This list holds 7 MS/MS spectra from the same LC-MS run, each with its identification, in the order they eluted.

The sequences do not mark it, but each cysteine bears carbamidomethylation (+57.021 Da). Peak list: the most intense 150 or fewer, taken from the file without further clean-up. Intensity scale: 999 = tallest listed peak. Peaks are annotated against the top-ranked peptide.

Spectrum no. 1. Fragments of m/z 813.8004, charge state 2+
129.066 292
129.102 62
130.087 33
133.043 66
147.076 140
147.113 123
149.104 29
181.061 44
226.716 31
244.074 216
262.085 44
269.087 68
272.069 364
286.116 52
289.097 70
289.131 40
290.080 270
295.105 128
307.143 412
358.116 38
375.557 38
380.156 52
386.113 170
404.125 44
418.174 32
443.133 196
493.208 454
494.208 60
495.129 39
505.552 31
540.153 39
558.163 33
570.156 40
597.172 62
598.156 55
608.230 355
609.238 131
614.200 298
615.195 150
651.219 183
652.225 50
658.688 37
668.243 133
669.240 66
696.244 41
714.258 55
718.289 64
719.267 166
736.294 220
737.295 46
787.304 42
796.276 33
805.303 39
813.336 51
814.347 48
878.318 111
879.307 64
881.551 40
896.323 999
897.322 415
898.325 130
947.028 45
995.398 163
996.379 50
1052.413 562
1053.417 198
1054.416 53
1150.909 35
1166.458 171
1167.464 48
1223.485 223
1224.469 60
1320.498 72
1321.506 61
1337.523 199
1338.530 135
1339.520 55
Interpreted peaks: 147.113: y1 +K; 307.143: y2 +C; 493.208: y4 +GE; 608.230: y5 +D; 736.294: y6 +Q; 896.323: y7 +C; 995.398: y8 +V; 1052.413: y9 +G; 1166.458: y10 +N; 1223.485: y11 +G; 1337.523: y12 +N; 290.080: b2 +EC; 404.125: b3 +N; 129.102: y1-H2O; 130.087: y1-NH3; 289.131: y2-H2O; 418.174: y3-H2O; 718.289: y6-H2O; 719.267: y6-NH3; 878.318: y7-H2O; 1320.498: y12-NH3; 272.069: b2-H2O; 386.113: b3-H2O; 443.133: b4-H2O; 558.163: b5-NH3; 614.200: b6-H2O; 714.258: b7-NH3; 262.085: a2; 286.116: NGN internal; 289.097: CQ internal; 133.043: imm. C(cam); 494.208: y4 M+1; 609.238: y5 M+1; 737.295: y6 M+1; 897.322: y7 M+1; 898.325: y7 M+2; 1053.417: y9 M+1; 1054.416: y9 M+2; 1167.464: y10 M+1; 1321.506: y12-NH3 M+1; 1338.530: y12 M+1
Top candidate: ECNGNGVCQDGECK (99%)
Calculated monoisotopic mass: 1625.5868 Da | Precursor error: -0.4 ppm | Intensity explained: 74%

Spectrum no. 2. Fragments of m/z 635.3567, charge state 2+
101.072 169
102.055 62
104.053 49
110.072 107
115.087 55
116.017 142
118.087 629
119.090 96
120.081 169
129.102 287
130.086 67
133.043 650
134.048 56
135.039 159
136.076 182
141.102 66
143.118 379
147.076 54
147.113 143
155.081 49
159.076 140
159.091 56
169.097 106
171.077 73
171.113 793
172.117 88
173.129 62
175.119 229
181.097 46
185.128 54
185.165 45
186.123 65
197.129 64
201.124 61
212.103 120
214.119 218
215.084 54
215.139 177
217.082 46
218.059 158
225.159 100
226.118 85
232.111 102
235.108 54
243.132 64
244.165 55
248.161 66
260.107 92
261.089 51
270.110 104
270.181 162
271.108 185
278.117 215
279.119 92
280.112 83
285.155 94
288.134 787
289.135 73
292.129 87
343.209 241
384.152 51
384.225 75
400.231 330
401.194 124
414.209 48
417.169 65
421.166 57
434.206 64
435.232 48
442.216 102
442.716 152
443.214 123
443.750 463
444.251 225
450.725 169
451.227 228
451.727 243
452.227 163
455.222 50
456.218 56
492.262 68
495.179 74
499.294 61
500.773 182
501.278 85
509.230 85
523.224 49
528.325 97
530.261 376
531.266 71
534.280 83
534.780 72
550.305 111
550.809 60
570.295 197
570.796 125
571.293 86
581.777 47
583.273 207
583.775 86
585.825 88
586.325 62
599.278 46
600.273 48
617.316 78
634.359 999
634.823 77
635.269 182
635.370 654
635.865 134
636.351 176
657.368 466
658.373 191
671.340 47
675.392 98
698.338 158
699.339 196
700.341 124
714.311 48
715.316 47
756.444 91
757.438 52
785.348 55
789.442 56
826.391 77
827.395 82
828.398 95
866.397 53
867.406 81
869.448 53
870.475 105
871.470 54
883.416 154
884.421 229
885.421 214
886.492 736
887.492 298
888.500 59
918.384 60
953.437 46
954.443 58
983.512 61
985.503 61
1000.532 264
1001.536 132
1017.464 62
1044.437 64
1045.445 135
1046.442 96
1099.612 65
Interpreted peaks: 175.119: y1 +R; 343.209: y3 +PA; 528.325: y5 +GK; 675.392: y6 +F; 789.442: y7 +N; 886.492: y8 +P; 443.750: y8++; 1000.532: y9 +N; 500.773: y9++; 1099.612: y10 +V; 550.305: y10++; 585.825: y11++ +A; 171.113: b2 +VA; 270.181: b3 +V; 384.225: b4 +N; 435.232: y8-NH3++; 983.512: y9-NH3; 492.262: y9-NH3++; 143.118: a2; 285.155: AVN internal; 120.081: imm. F; 172.117: b2 M+1; 444.251: y8++ M+1; 501.278: y9++ M+1; 550.809: y10++ M+1; 586.325: y11++ M+1; 887.492: y8 M+1; 888.500: y8 M+2; 1001.536: y9 M+1
Top candidate: VAVNPNFGKPAR (99%)
Calculated monoisotopic mass: 1268.6990 Da | Precursor error: -0.1 ppm | Intensity explained: 25%

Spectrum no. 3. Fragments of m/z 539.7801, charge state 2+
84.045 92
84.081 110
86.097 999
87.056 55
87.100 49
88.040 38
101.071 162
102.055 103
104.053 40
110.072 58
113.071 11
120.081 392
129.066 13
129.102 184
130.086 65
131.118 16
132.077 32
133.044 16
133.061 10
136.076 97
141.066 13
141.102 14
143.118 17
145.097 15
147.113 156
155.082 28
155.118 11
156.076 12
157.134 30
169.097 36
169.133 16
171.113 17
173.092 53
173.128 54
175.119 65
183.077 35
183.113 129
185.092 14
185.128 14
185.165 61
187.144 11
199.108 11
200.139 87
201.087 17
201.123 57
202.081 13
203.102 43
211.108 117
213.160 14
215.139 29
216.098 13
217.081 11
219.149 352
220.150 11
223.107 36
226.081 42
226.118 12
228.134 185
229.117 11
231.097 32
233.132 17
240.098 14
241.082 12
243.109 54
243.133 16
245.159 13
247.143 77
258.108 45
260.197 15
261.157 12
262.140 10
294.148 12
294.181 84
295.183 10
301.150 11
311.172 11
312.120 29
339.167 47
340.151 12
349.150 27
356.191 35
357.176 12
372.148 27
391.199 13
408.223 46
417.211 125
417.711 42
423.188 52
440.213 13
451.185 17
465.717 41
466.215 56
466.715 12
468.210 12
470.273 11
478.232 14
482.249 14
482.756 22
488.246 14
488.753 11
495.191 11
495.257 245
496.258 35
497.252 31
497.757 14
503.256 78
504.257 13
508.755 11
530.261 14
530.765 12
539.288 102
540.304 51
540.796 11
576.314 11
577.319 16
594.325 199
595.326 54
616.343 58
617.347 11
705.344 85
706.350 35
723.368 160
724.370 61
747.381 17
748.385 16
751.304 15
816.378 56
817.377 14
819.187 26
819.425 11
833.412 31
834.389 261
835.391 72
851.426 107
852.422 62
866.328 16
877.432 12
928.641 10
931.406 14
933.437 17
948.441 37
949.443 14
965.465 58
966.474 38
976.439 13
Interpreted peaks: 147.113: y1 +K; 294.181: y2 +F; 408.223: y3 +N; 495.257: y4 +S; 594.325: y5 +V; 723.368: y6 +E; 851.426: y7 +Q; 965.465: y8 +N; 228.134: b2 +LN; 356.191: b3 +Q; 129.102: y1-H2O; 130.086: y1-NH3; 391.199: y3-NH3; 478.232: y4-NH3; 576.314: y5-H2O; 833.412: y7-H2O; 834.389: y7-NH3; 417.211: y7-H2O++; 948.441: y8-NH3; 211.108: b2-NH3; 339.167: b3-NH3; 468.210: b4-NH3; 200.139: a2; 201.123: EV-CO internal; 202.081: SN internal; 229.117: EV internal; 240.098: QE-H2O internal; 243.109: NQ internal; 258.108: QE internal; 301.150: VSN internal; 349.150: SNF internal; 357.176: QEV internal; 84.045: imm. E-H2O; 84.081: imm. K-NH3; 86.097: imm. L/I; 87.056: imm. N; 101.071: imm. Q; 102.055: imm. E; 120.081: imm. F; 87.100: imm. L/I M+1; 295.183: y2 M+1; 417.711: y7-H2O++ M+1; 496.258: y4 M+1; 595.326: y5 M+1; 724.370: y6 M+1; 835.391: y7-NH3 M+1; 852.422: y7 M+1; 949.443: y8-NH3 M+1; 966.474: y8 M+1
Top candidate: LNQEVSNFK (99%)
Calculated monoisotopic mass: 1077.5455 Da | Precursor error: +0.2 ppm | Intensity explained: 63%

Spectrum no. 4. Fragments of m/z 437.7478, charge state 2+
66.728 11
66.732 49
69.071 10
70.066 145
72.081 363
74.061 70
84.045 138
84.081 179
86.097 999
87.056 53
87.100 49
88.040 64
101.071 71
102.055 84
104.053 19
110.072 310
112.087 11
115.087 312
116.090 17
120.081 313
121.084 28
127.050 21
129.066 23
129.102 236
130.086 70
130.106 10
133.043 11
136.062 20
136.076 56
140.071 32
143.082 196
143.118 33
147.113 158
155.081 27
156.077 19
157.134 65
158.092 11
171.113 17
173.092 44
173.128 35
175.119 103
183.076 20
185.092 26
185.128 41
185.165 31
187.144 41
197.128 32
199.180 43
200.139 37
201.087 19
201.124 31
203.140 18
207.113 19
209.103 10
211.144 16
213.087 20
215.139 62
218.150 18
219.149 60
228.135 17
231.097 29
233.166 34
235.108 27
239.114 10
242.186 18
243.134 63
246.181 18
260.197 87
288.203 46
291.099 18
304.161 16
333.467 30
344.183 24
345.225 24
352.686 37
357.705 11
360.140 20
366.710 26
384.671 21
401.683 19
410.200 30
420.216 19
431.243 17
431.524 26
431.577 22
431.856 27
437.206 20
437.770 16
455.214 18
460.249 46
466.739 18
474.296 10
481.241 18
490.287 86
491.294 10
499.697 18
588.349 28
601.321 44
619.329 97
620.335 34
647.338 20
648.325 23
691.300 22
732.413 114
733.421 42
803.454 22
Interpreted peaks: 147.113: y1 +K; 260.197: y2 +L; 490.287: y4 +TE; 619.329: y5 +E; 732.413: y6 +L; 366.710: y6++; 803.454: y7 +A; 143.082: b2 +AA; 129.102: y1-H2O; 130.086: y1-NH3; 242.186: y2-H2O; 601.321: y5-H2O; 357.705: y6-H2O++; 115.087: a2; 344.183: LET internal; 360.140: ETE internal; 74.061: imm. T; 84.045: imm. E-H2O; 84.081: imm. K-NH3; 86.097: imm. L/I; 102.055: imm. E; 87.100: imm. L/I M+1; 116.090: a2 M+1; 130.106: y1-H2O M+1; 491.294: y4 M+1; 620.335: y5 M+1; 733.421: y6 M+1
Top candidate: AALETELK (99%)
Calculated monoisotopic mass: 873.4807 Da | Precursor error: +0.3 ppm | Intensity explained: 49%

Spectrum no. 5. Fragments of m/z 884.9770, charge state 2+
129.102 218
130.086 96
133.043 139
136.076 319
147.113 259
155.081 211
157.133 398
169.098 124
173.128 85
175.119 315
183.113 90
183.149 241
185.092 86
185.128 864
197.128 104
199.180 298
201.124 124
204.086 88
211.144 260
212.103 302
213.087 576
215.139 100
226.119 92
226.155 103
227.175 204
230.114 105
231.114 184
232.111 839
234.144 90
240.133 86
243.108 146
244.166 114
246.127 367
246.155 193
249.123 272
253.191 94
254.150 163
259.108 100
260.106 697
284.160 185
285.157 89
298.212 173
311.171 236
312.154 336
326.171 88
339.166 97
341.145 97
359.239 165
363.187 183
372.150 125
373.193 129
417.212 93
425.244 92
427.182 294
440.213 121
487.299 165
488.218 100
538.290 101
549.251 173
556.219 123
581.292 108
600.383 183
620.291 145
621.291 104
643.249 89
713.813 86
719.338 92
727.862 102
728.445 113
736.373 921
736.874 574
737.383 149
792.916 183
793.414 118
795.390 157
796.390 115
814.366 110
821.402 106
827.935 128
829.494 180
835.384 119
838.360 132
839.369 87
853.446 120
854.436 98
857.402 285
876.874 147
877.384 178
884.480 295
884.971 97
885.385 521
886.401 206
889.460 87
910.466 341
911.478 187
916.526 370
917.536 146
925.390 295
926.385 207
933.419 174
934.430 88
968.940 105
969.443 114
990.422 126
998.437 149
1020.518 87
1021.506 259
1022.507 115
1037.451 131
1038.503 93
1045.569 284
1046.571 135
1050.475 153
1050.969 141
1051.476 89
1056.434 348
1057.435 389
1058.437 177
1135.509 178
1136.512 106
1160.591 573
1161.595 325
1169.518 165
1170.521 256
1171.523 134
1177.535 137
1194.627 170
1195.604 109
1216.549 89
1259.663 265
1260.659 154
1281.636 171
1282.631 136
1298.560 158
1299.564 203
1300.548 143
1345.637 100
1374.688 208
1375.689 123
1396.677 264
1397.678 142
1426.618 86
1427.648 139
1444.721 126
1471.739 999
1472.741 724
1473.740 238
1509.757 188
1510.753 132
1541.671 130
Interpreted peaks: 175.119: y1 +R; 246.155: y2 +A; 359.239: y3 +L; 487.299: y4 +Q; 600.383: y5 +L; 728.445: y6 +Q; 829.494: y7 +T; 916.526: y8 +S; 1045.569: y9 +E; 1160.591: y10 +D; 1259.663: y11 +V; 1374.688: y12 +D; 1471.739: y13 +P; 736.373: y13++; 792.916: y14++ +L; 185.128: b2 +AL; 298.212: b3 +L; 727.862: y13-NH3++; 157.133: a2; 884.971: precursor++; 312.154: PDV internal; 326.171: LPD internal; 427.182: PDVD internal; 736.874: y13++ M+1; 793.414: y14++ M+1; 917.536: y8 M+1; 1046.571: y9 M+1; 1161.595: y10 M+1; 1260.659: y11 M+1; 1375.689: y12 M+1; 1472.741: y13 M+1; 1473.740: y13 M+2
Top candidate: ALLPDVDESTQLQLAR (99%)
Calculated monoisotopic mass: 1767.9367 Da | Precursor error: +1.6 ppm | Intensity explained: 33%

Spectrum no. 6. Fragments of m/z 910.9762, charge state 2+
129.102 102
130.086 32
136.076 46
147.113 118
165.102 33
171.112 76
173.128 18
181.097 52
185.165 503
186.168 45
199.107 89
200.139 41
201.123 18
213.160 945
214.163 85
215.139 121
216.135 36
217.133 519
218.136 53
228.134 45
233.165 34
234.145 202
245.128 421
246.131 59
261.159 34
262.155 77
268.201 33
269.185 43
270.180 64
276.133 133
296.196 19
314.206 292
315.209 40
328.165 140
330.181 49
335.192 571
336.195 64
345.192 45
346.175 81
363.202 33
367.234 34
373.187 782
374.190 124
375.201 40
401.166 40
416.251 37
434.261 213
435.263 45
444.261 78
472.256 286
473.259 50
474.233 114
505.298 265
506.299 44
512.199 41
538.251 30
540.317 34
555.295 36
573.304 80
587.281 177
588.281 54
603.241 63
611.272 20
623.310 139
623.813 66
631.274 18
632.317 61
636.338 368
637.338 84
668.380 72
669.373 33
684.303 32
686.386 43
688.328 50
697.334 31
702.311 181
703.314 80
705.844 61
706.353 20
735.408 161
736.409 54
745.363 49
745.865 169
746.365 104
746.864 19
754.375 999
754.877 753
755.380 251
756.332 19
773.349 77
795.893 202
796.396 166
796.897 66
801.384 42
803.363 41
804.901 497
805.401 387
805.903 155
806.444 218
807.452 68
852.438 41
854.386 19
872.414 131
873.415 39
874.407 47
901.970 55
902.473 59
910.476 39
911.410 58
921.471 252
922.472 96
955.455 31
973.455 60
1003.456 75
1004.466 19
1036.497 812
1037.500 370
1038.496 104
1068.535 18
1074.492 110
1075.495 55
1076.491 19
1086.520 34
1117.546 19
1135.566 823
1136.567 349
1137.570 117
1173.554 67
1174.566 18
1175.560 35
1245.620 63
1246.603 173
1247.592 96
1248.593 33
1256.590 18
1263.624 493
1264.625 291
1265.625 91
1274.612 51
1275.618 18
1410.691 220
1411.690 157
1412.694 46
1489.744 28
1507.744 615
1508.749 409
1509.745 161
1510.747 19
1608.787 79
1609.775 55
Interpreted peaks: 147.113: y1 +K; 234.145: y2 +S; 335.192: y3 +T; 434.261: y4 +V; 505.298: y5 +A; 636.338: y6 +M; 735.408: y7 +V; 806.444: y8 +A; 921.471: y9 +D; 1036.497: y10 +D; 1135.566: y11 +V; 1263.624: y12 +Q; 632.317: y12++; 1410.691: y13 +F; 705.844: y13++; 1507.744: y14 +P; 754.375: y14++; 1608.787: y15 +T; 804.901: y15++; 213.160: b2 +VL; 314.206: b3 +T; 686.386: b6 +PFQ; 129.102: y1-H2O; 130.086: y1-NH3; 216.135: y2-H2O; 416.251: y4-H2O; 1117.546: y11-H2O; 1245.620: y12-H2O; 1246.603: y12-NH3; 623.310: y12-H2O++; 697.334: y13-NH3++; 1489.744: y14-H2O; 745.363: y14-H2O++; 745.865: y14-NH3++; 795.893: y15-H2O++; 852.438: y16-H2O++; 296.196: b3-H2O; 540.317: b5-H2O; 668.380: b6-H2O; 1068.535: b10-H2O; 185.165: a2; 901.970: precursor-H2O++; 171.112: AV internal; 173.128: VT-CO internal; 181.097: TP-H2O internal; 199.107: TP internal; 200.139: QV-CO internal; 201.123: VT internal; 215.139: LT internal; 217.133: PF-CO internal; 228.134: QV internal; 245.128: PF internal; 276.133: FQ internal; 328.165: TPF-H2O internal; 346.175: TPF internal; 373.187: PFQ internal; 375.201: FQV internal; 401.166: VDDA internal; 472.256: PFQV internal; 474.233: TPFQ internal; 587.281: PFQVD internal; 702.311: PFQVDD internal; 186.168: a2 M+1; 214.163: b2 M+1; 218.136: PF-CO internal M+1; 246.131: PF internal M+1; 315.209: b3 M+1; 336.195: y3 M+1; 374.190: PFQ internal M+1; 435.263: y4 M+1; 473.259: PFQV internal M+1; 506.299: y5 M+1; 588.281: PFQVD internal M+1; 623.813: y12-H2O++ M+1; 637.338: y6 M+1; 703.314: PFQVDD internal M+1; 736.409: y7 M+1; 746.365: y14-NH3++ M+1; 746.864: y14-NH3++ M+2; 754.877: y14++ M+1; 755.380: y14++ M+2; 796.396: y15-H2O++ M+1; 796.897: y15-H2O++ M+2; 805.401: y15++ M+1; 805.903: y15++ M+2; 807.452: y8 M+1; 902.473: precursor-H2O++ M+1; 922.472: y9 M+1; 1037.500: y10 M+1; 1038.496: y10 M+2; 1136.567: y11 M+1; 1137.570: y11 M+2; 1264.625: y12 M+1; 1265.625: y12 M+2; 1411.690: y13 M+1; 1412.694: y13 M+2; 1508.749: y14 M+1; 1509.745: y14 M+2; 1510.747: y14 M+3
Top candidate: VLTPFQVDDAVMAVTSK (99%)
Calculated monoisotopic mass: 1819.9390 Da | Precursor error: -0.6 ppm | Intensity explained: 89%

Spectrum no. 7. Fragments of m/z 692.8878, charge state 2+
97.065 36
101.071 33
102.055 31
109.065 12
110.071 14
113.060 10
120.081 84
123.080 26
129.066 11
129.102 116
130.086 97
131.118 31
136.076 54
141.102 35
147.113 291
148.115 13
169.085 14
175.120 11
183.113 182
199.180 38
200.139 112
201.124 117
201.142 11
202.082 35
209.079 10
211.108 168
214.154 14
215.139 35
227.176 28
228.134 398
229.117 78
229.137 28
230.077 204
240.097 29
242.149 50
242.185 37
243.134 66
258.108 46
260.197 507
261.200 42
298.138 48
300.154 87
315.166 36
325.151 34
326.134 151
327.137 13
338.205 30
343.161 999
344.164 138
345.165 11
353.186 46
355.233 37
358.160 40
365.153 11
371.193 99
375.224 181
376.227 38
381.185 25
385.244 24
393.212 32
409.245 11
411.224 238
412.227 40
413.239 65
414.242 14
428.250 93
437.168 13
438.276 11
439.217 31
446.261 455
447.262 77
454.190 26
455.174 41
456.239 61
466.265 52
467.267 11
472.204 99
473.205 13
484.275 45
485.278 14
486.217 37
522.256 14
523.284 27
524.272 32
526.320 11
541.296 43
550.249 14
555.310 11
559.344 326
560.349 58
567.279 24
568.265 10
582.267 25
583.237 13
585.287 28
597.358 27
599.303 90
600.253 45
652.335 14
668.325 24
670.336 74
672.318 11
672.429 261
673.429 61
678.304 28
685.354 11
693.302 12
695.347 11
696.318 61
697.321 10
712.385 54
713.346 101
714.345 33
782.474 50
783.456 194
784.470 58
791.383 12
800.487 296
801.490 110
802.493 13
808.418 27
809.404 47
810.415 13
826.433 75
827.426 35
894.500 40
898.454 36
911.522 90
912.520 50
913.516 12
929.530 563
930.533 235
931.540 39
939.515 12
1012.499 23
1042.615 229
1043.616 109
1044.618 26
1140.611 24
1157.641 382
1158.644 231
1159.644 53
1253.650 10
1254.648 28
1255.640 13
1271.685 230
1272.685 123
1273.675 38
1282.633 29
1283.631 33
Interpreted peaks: 147.113: y1 +K; 260.197: y2 +I; 375.224: y3 +D; 446.261: y4 +A; 559.344: y5 +I; 672.429: y6 +L; 800.487: y7 +Q; 929.530: y8 +E; 1042.615: y9 +L; 1157.641: y10 +D; 1271.685: y11 +N; 228.134: b2 +IN; 343.161: b3 +D; 585.287: b5 +LE; 713.346: b6 +Q; 826.433: b7 +L; 939.515: b8 +I; 129.102: y1-H2O; 130.086: y1-NH3; 242.185: y2-H2O; 428.250: y4-H2O; 782.474: y7-H2O; 783.456: y7-NH3; 911.522: y8-H2O; 1140.611: y10-NH3; 1254.648: y11-NH3; 211.108: b2-NH3; 325.151: b3-H2O; 326.134: b3-NH3; 439.217: b4-NH3; 567.279: b5-H2O; 568.265: b5-NH3; 696.318: b6-NH3; 808.418: b7-H2O; 809.404: b7-NH3; 200.139: a2; 315.166: a3; 685.354: a6; 199.180: LI-CO internal; 201.124: DL-CO internal; 202.082: ND-CO internal; 214.154: QL-CO internal; 215.139: LE-CO internal; 227.176: LI internal; 229.117: DL internal; 230.077: ND internal; 240.097: EQ-H2O internal; 242.149: QL internal; 243.134: LE internal; 258.108: EQ internal; 300.154: IAD internal; 355.233: QLI internal; 358.160: DLE internal; 371.193: LEQ internal; 413.239: LIAD internal; 472.204: NDLE internal; 484.275: LEQL internal; 486.217: DLEQ internal; 101.071: imm. Q; 102.055: imm. E; 148.115: y1 M+1; 201.142: a2 M+1; 229.137: b2 M+1; 261.200: y2 M+1; 327.137: b3-NH3 M+1; 344.164: b3 M+1; 345.165: b3 M+2; 376.227: y3 M+1; 414.242: LIAD internal M+1; 447.262: y4 M+1; 473.205: NDLE internal M+1; 485.278: LEQL internal M+1; 560.349: y5 M+1; 673.429: y6 M+1; 697.321: b6-NH3 M+1; 714.345: b6 M+1; 801.490: y7 M+1; 802.493: y7 M+2; 912.520: y8-H2O M+1; 913.516: y8-H2O M+2; 930.533: y8 M+1; 931.540: y8 M+2; 1043.616: y9 M+1; 1044.618: y9 M+2; 1158.644: y10 M+1; 1159.644: y10 M+2; 1272.685: y11 M+1
Top candidate: INDLEQLIADIK (99%)
Calculated monoisotopic mass: 1383.7609 Da | Precursor error: +0.1 ppm | Intensity explained: 82%

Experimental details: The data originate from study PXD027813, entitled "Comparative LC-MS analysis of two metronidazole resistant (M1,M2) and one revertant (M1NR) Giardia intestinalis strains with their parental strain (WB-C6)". This sample is of Giardia lamblia ATCC 50803 origin. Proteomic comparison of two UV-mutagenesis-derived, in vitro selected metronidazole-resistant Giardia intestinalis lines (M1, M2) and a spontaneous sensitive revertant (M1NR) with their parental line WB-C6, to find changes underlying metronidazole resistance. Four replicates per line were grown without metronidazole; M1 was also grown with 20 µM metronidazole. Recorded for this sample: material: trophozoite cells; medium: TYI-S-33; strain: WB-C6; genotype: parental, metronidazole sensitive. Peptides were produced with trypsin as the protease. Which instrument and fragmentation? Q Exactive Plus and HCD.